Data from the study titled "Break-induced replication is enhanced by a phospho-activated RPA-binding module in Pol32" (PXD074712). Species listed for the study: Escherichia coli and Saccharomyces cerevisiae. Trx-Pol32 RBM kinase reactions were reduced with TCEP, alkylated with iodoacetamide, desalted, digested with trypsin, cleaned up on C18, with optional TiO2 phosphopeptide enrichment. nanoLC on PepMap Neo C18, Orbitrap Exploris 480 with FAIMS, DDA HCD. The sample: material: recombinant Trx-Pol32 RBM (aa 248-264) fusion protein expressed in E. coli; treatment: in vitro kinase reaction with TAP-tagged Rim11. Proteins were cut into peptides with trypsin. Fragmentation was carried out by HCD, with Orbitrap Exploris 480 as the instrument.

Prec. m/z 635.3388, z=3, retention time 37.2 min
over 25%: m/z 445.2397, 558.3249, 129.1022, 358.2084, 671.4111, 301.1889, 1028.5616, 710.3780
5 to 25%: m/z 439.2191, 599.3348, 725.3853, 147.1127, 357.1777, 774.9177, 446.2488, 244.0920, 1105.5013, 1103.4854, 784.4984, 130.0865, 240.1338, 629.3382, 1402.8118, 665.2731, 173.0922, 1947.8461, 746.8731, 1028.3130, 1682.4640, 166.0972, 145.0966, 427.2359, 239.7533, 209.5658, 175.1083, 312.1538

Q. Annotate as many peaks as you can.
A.
mz,ion
147.11,y1
301.19,y3
358.21,y4
445.24,y5
558.32,y6
671.41,y7
784.50,y8
1028.56,y10
244.09,b2
357.18,b3
129.10,y1-H2O
130.09,y1-NH3
427.24,y5-H2O
439.22,b4-NH3
1103.49,b9-NH3
629.34,parent-H2O+++

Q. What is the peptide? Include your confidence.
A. QDLVYEKEDLLISGPGK
Probability correct: 0.99
Alternative assignments: none found

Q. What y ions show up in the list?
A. y1, y3, y4, y5, y6, y7, y8 and y10.